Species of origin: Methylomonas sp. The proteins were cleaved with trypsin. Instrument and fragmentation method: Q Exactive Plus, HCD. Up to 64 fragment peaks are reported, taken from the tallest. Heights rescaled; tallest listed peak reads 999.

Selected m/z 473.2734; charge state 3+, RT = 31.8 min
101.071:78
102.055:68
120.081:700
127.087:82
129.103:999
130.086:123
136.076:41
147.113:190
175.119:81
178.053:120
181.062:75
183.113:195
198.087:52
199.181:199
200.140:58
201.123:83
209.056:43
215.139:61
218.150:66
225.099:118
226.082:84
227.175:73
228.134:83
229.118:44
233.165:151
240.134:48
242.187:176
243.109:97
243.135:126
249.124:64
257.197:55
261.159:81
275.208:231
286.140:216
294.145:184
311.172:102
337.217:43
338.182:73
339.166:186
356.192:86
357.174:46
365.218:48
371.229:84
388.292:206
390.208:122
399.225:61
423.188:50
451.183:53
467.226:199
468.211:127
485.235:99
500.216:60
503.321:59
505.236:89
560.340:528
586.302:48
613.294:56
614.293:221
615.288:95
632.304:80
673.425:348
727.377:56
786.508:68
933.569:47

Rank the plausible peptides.
QNLEFLIGDLKK
Estimated confidence: 99%
Alternative assignments: none found

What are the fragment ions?
a1 = 101.071, E immonium = 102.055, F immonium = 120.081, y1-18 = 129.103, y1-17 = 130.086, y1 = 147.113, internal LI-28 = 199.181, internal NL-28 = 200.140, internal DL-28 = 201.123, internal LE-28 = 215.139, b2-18 = 225.099, b2-17 = 226.082, internal LI = 227.175, internal NL = 228.134, internal DL = 229.118, internal FL-28 = 233.165, internal LK = 242.187, b2 = 243.109, internal LE = 243.135, y2-18 = 257.197, internal FL = 261.159, y2 = 275.208, internal IGD = 286.140, y6^2 = 337.217, b3-18 = 338.182, b3-17 = 339.166, b3 = 356.192, internal NLE = 357.174, y3 = 388.292, internal LIGD = 399.225, b4-18 = 467.226, b4-17 = 468.211, b4 = 485.235, y4 = 503.321, y5 = 560.340, b5-18 = 614.293, b5 = 632.304, y6 = 673.425, b6-18 = 727.377, y7 = 786.508, y8 = 933.569

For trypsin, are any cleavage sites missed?
1 (after K11).

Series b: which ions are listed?
b2, b3, b4 and b5.

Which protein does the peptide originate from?
Large ribosomal subunit protein uL1 (rplA, A0A177NTW7, Methylomonas koyamae), residues 187 to 198.

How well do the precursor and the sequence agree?
Calculated m/z: 473.2732; error: +0.5 ppm.